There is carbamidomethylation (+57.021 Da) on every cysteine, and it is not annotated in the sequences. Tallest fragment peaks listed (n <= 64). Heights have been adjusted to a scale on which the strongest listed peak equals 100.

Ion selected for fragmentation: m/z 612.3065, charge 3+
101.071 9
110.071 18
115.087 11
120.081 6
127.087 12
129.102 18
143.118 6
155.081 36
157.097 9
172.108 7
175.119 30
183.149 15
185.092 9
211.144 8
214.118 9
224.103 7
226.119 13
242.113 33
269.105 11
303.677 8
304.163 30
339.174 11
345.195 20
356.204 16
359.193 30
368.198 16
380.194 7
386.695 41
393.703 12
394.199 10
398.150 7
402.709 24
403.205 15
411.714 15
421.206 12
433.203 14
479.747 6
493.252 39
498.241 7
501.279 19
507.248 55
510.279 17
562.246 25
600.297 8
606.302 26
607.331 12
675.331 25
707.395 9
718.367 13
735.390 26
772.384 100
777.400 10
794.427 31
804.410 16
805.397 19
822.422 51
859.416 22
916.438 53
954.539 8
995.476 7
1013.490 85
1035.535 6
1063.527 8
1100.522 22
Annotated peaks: 101.07 a1, 127.09 int(PG-CO), 155.08 int(PG), 157.10 int(SP-CO), 172.11 a2, 175.12 y1, 183.15 int(PL-CO), 185.09 int(SP), 211.14 int(PL), 224.10 int(SPG-H2O), 226.12 int(PQ), 242.11 int(SPG), 304.16 y2, 339.17 b3-NH3, 356.20 b3, 359.19 b7-H2O^2+, 368.20 b7^2+, 380.19 int(PGPQ), 386.70 y6^2+, 402.71 b8-H2O^2+, 403.21 b8-NH3^2+, 411.71 b8^2+, 421.21 y7-H2O^2+, 433.20 y3, 479.75 b10-H2O^2+, 493.25 b5-NH3, 498.24 y9-H2O^2+, 507.25 y9^2+, 510.28 b5, 562.25 y4, 606.30 prec-H2O^3+, 607.33 b6, 675.33 y5, 707.40 a7, 718.37 b7-NH3, 735.39 b7, 772.38 y6, 794.43 a8, 804.41 b8-H2O, 805.40 b8-NH3, 822.42 b8, 859.42 y7, 916.44 y8, 995.48 y9-H2O, 1013.49 y9, 1035.54 a11, 1063.53 b11, 1100.52 y10
Interpretation: QARPGPQSPGSPLEEER
Confidence: 99%
Theoretical neutral mass: 1833.8969 Da; Precursor mass error: +0.4 ppm; Share of listed intensity explained: 86%; Precursor neutral mass: 1833.898 Da; Stretches of unproven order: Q1-R3, P4-G5

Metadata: Species sampled: Homo sapiens. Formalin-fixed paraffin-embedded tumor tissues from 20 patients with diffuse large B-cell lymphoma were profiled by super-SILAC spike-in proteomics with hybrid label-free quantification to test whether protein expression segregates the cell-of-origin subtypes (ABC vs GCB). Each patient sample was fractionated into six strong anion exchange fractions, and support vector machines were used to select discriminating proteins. Conditions of this sample: material: formalin-fixed paraffin-embedded tumor tissue; clinical group: diffuse large B-cell lymphoma; mixed: patient tumor and super-SILAC cell line standard; extract: tryptic peptides, strong anion exchange fractionation. Protein cleavage by trypsin. Fragmentation was carried out by HCD.